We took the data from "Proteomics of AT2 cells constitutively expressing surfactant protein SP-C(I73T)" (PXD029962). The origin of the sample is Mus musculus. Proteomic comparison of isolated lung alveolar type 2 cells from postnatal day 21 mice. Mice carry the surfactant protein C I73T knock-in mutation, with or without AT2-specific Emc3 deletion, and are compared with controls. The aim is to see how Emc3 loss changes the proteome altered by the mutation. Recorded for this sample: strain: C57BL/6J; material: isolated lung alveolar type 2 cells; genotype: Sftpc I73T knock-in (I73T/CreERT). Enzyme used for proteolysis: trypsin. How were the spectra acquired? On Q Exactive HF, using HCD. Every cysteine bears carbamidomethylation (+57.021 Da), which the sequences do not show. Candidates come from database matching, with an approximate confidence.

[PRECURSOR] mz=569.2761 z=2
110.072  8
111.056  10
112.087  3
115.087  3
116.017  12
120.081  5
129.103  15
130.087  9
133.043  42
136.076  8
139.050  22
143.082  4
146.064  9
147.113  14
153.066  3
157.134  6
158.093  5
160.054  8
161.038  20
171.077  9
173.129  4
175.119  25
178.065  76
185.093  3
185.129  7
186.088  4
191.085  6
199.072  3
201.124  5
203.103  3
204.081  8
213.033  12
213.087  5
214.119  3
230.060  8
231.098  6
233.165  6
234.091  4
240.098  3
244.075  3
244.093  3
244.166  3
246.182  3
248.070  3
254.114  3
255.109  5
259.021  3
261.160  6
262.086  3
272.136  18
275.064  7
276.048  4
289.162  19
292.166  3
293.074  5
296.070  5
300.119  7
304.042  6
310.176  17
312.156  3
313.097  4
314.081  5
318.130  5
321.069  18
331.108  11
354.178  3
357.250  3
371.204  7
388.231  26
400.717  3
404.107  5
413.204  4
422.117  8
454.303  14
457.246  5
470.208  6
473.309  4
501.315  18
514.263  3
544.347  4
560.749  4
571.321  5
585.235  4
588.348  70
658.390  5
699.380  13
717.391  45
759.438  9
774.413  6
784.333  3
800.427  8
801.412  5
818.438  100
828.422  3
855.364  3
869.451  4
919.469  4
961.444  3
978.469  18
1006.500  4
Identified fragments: y1 at 147.11 | y2 at 246.18 | y4 at 473.31 | y5 at 544.35 | y6 at 658.39 | y7 at 759.44 | y8 at 919.47 | y9 at 1006.50 | y1-H2O at 129.10 | y1-NH3 at 130.09 | a2 at 191.09 | imm. C(cam) at 133.04
Candidates, best first:
* MSCTNANLVK (90%)
Chemical formula: C45H80N14O16S2 | Mass error: +5.1 ppm | Share of listed intensity explained: 12% | Precursor neutral mass: 1136.538 Da | Order not fixed by the main ion series: N7-L8
Probable second peptide in the scan: CCTESLVNR (2+), giving y1 at 175.12 | y2 at 289.16 | b2 at 321.07 | y3 at 388.23 | b3 at 422.12 | y4 at 501.32 | y5 at 588.35 | y6 at 717.39 | y7 at 818.44 | y8 at 978.47